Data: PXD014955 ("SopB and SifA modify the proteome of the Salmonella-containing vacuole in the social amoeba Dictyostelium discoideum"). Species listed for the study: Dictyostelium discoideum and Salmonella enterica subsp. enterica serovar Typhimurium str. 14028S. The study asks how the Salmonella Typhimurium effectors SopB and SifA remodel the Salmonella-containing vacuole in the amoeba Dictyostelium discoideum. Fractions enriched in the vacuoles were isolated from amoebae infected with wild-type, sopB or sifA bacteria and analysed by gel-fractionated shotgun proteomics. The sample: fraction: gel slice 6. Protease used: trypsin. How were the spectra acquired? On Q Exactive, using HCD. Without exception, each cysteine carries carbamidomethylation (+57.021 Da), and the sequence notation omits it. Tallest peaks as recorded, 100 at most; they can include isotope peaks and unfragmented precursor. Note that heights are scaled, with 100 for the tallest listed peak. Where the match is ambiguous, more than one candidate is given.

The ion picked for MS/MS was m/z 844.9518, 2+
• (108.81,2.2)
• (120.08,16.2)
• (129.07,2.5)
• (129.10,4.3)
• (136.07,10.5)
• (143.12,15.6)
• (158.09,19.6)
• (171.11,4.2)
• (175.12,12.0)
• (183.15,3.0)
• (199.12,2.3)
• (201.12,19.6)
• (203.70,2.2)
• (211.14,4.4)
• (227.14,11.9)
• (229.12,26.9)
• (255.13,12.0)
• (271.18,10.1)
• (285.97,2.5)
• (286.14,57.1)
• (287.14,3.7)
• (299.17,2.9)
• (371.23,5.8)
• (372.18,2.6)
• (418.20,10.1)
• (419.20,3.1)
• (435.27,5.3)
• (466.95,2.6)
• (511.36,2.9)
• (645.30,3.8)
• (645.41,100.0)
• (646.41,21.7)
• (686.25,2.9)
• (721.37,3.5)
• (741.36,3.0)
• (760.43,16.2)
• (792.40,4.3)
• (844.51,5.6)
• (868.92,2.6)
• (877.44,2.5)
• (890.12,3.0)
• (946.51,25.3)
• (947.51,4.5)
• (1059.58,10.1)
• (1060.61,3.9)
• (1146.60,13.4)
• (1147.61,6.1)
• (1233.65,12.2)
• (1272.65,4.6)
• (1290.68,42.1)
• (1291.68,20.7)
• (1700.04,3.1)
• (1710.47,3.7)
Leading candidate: DLGIGSSLWDPIFIR 99%
Mods: none
Formula: C79H121N19O22
Error: -2.6 ppm
Matched intensity: 80%
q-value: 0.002
Source protein: Mitochondrial genome maintenance protein mgm101 homolog (mgm101, Q8MYF0)
Residues: 193-207
Marked peaks: 175.12 is y1, 435.27 is y3, 645.41 is y5, 760.43 is y6, 946.51 is y7, 1059.58 is y8, 1146.60 is y9, 1233.65 is y10, 1290.68 is y11, 229.12 is b2, 286.14 is b3, 158.09 is y1-NH3, 271.18 is y2-NH3, 1272.65 is y11-H2O, 201.12 is a2, 143.12 is int. LG-CO, 171.11 is int. LG, 183.15 is int. PI-CO, 211.14 is int. PI, 120.08 is immonium F, 287.14 is b3 13C, 646.41 is y5 13C, 947.51 is y7 13C, 1147.61 is y9 13C, 1291.68 is y11 13C